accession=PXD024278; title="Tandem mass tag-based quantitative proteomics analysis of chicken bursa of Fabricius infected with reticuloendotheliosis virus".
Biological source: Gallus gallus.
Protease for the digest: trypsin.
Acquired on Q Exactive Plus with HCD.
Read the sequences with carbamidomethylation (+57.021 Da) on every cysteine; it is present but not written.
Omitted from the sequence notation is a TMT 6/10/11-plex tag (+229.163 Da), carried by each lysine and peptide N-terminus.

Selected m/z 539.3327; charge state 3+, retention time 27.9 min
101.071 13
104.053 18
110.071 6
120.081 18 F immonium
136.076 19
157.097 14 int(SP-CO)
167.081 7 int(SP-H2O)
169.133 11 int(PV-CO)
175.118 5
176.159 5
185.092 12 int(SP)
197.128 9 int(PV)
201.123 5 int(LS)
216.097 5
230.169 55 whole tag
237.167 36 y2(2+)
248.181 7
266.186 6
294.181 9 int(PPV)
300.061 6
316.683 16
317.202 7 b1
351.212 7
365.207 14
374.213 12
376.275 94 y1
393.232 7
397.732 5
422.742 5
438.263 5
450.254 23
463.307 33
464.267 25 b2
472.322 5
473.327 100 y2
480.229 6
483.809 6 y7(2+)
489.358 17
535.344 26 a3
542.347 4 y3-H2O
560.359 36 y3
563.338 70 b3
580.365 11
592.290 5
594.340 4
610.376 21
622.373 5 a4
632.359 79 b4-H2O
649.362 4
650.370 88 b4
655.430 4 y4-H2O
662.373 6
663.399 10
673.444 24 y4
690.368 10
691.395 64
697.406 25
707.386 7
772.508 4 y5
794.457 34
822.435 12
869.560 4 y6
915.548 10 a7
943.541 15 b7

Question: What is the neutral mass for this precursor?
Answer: The expression (m/z − 1.00728) × 3 evaluates to 1614.976 Da.

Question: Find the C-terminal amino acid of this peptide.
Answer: K, lysine.

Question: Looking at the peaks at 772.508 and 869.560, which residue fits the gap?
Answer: Between the peaks lies a gap of 97.052, matching proline (P), for which the residue mass is 97.053.

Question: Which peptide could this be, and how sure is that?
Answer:
1) SFVSPPVLSPK - 99%

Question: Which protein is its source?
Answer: N-alpha-acetyltransferase 35, NatC auxiliary subunit (NAA35, Q5ZHV2), residues 398 to 408.

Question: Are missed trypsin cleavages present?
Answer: The peptide contains none.

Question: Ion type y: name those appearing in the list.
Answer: y1, y2, y3, y4, y5, y6 and y7.